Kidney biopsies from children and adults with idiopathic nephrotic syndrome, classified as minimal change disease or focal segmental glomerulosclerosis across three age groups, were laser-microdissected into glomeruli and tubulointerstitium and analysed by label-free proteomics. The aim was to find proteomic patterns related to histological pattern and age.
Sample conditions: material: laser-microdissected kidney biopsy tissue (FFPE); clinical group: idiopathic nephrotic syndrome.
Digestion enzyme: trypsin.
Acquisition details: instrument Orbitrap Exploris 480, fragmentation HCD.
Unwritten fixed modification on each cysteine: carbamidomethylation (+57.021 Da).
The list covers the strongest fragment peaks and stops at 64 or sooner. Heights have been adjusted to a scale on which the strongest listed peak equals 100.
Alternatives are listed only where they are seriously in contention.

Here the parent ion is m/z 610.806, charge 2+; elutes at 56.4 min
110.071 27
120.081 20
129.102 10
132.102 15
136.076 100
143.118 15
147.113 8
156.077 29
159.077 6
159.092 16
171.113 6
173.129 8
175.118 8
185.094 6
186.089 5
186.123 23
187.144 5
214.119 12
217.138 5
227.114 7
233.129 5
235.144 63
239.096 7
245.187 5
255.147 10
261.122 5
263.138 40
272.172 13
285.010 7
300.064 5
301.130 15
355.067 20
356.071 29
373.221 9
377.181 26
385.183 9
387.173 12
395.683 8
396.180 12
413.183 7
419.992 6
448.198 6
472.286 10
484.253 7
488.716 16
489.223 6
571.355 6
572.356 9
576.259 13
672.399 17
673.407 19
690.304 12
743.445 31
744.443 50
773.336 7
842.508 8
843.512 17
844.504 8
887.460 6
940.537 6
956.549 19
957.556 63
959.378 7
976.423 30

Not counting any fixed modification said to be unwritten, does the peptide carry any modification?
None.

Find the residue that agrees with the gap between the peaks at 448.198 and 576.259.
The interval measures 128.061 and matches glutamine (Q), residue mass 128.059.

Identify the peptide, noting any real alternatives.
HYFQNTQGLI (secure, 99%)

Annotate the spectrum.
110.071: immonium H
120.081: immonium F
132.102: y1
136.076: immonium Y
245.187: y2
301.130: b2
387.173: b6-H2O^2
396.180: b6^2
448.198: b3
488.716: b8^2
576.259: b4
690.304: b5
773.336: b6-H2O
976.423: b8

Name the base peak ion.
Assignment for m/z 136.076: immonium Y, i.e. the immonium ion of tyrosine.